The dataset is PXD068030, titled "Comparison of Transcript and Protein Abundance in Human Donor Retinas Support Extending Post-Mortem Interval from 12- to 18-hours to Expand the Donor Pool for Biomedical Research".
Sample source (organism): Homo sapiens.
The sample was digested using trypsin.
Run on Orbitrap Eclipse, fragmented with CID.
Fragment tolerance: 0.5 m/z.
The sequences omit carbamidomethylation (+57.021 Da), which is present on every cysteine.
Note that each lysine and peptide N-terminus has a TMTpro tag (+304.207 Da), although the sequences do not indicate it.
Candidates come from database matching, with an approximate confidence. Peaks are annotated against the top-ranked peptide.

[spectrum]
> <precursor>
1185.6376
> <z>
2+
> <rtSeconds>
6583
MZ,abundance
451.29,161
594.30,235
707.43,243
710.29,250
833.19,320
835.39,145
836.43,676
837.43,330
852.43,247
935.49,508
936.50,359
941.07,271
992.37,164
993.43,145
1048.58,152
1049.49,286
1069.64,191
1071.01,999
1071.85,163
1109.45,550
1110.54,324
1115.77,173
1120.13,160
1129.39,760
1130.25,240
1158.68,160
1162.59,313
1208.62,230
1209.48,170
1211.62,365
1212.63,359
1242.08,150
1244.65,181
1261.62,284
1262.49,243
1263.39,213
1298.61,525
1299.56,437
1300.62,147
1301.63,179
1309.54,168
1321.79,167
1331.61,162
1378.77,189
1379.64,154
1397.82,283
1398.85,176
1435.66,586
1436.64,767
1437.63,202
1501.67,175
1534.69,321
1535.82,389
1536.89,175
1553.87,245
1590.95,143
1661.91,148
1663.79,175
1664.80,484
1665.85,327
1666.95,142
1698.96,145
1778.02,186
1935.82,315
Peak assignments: b3 = 594.30, b4 = 707.43, y6 = 710.29, y8-NH3 = 835.39, b5 = 836.43, b5 M+1 = 837.43, y8 = 852.43, b6 = 935.49, b6 M+1 = 936.50, b7 = 992.37, b8 = 1049.49, y11 = 1109.45, y11 M+1 = 1110.54, b9 = 1162.59, y12 = 1208.62, y12 M+1 = 1209.48, b10 = 1261.62, b10 M+1 = 1262.49, y14 = 1378.77, y14 M+1 = 1379.64, y15 = 1435.66, y16 = 1534.69, y17 = 1663.79
Proposed peptide: MSALEVGGLVGSIAAGYLSDR
Assignment confidence: near certain
Modifications: only the fixed ones
Elemental formula: C97[13C]7H173N25[15N]2O33S
Calculated monoisotopic mass: 2369.2585 Da
Precursor error: +0.9 ppm
Cleavages seen: 10 of 20
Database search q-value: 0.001
Protein: Glucose-6-phosphate exchanger SLC37A4 (SLC37A4, O43826)
Position in protein: 266-286